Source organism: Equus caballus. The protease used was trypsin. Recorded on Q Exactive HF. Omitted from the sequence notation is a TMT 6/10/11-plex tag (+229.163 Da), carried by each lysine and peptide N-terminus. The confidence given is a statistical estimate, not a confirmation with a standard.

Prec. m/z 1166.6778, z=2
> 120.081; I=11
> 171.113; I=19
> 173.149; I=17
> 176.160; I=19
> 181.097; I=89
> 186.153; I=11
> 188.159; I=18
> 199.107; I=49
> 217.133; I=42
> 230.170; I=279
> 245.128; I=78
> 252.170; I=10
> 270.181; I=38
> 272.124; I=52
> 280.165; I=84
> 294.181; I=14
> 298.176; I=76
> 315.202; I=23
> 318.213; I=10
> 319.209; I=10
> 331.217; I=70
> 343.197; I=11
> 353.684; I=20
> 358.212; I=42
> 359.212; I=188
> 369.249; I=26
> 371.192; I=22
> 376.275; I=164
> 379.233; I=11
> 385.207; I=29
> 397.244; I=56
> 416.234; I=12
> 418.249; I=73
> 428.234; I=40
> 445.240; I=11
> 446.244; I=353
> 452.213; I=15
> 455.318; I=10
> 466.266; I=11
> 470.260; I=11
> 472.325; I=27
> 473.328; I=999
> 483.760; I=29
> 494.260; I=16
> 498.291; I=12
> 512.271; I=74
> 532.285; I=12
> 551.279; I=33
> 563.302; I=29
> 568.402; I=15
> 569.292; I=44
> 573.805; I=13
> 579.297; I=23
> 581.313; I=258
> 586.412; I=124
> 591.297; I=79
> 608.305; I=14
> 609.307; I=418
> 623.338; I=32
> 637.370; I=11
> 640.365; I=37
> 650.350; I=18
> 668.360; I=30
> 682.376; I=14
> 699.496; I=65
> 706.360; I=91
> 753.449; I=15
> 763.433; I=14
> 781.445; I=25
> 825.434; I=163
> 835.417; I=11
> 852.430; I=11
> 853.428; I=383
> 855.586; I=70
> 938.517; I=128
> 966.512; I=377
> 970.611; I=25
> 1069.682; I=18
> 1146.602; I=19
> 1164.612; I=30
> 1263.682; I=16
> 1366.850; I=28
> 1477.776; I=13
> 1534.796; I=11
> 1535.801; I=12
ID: ESYPFLPTVVDGVLLPK (secure, 99%)
PTMs: only the fixed ones | Share of listed intensity explained: 89% | Backbone bonds with an ion: 15 of 16 | Protein match: Carboxylic ester hydrolase (LOC100051065, A0A3Q2LAR7) | Position in protein: 313-329 | Protein's organism: Equus caballus | Neutral mass: 2331.341 Da
Peaks accounted for: [(120.081, "immonium F"), (171.113, "int(PT-CO)"), (181.097, "int(PT-H2O)"), (199.107, "int(PT)"), (217.133, "int(PF-CO)"), (230.170, "tag ion"), (245.128, "int(PF)"), (270.181, "int(GVL)"), (272.124, "int(VDG)"), (280.165, "int(PTV-H2O)"), (298.176, "int(PTV)"), (331.217, "a1"), (358.212, "int(PFL)"), (359.212, "b1"), (371.192, "int(VVDG)"), (376.275, "y1"), (385.207, "int(DGVL)"), (397.244, "int(PTVV)"), (418.249, "a2"), (428.234, "b2-H2O"), (446.244, "b2"), (455.318, "y2-H2O"), (473.328, "y2"), (512.271, "int(PTVVD)"), (568.402, "y3-H2O"), (569.292, "int(PTVVDG)"), (581.313, "a3"), (586.412, "y3"), (591.297, "b3-H2O"), (609.307, "b3"), (699.496, "y4"), (706.360, "b4"), (825.434, "a5"), (835.417, "b5-H2O"), (853.428, "b5"), (855.586, "y6"), (938.517, "a6"), (966.512, "b6"), (970.611, "y7"), (1069.682, "y8"), (1146.602, "b8-H2O"), (1164.612, "b8"), (1263.682, "b9"), (1366.850, "y11"), (1477.776, "b11"), (1534.796, "b12"), (1535.801, "b12+i")]